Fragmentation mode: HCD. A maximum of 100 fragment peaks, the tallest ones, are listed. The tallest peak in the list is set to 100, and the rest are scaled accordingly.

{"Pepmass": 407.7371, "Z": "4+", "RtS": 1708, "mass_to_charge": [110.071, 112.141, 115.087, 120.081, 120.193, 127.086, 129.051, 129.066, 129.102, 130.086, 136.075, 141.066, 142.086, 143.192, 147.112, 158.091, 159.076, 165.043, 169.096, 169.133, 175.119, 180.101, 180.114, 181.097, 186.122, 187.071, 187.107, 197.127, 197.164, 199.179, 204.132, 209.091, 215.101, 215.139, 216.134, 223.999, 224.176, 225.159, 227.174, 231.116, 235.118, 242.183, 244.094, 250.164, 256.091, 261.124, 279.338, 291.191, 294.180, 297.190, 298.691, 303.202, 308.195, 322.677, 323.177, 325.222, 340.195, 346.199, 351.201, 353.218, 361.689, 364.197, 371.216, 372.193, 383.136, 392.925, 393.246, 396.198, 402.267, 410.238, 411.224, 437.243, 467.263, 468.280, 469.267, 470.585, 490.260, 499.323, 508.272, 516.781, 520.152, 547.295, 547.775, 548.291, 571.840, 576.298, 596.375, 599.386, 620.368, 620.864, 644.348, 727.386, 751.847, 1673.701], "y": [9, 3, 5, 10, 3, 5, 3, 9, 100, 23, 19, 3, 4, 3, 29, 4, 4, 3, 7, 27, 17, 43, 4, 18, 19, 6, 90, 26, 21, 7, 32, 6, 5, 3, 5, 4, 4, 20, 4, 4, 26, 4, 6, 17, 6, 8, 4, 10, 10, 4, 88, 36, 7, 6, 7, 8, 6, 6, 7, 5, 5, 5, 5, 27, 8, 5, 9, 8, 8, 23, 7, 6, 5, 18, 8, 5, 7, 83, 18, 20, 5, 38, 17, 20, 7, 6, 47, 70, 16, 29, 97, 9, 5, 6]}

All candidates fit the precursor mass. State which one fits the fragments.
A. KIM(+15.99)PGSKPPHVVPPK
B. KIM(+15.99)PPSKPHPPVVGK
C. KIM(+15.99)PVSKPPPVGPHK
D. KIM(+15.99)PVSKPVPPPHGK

B: KIM(+15.99)PPSKPHPPVVGK. Per candidate, the matched b and y ions number 4 for A, 12 for B, 4 for C and 5 for D.

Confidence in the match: 0.99
Matched peaks:
| m/z | ion |
|---|---|
| 110.071 | imm H |
| 129.102 | y1-H2O |
| 130.086 | y1-NH3 |
| 147.112 | y1 |
| 186.122 | y2-H2O |
| 187.107 | y2-NH3 |
| 204.132 | y2 |
| 224.176 | b2-H2O |
| 225.159 | b2-NH3 |
| 242.183 | b2 |
| 250.164 | y5++ |
| 294.180 | int PPV |
| 298.691 | y6++ |
| 303.202 | y3 |
| 325.222 | b3-CH4SO |
| 353.218 | int PVVG |
| 371.216 | b3-H2O |
| 372.193 | b3-NH3 |
| 393.246 | int PPVV |
| 402.267 | y4 |
| 410.238 | int PPSK |
| 499.323 | y5 |
| 508.272 | b9-NH3++ |
| 516.781 | b9++ |
| 547.295 | int PSKPH |
| 571.840 | y11++ |
| 596.375 | y6 |
| 620.368 | y12++ |
| 644.348 | int PPSKPH |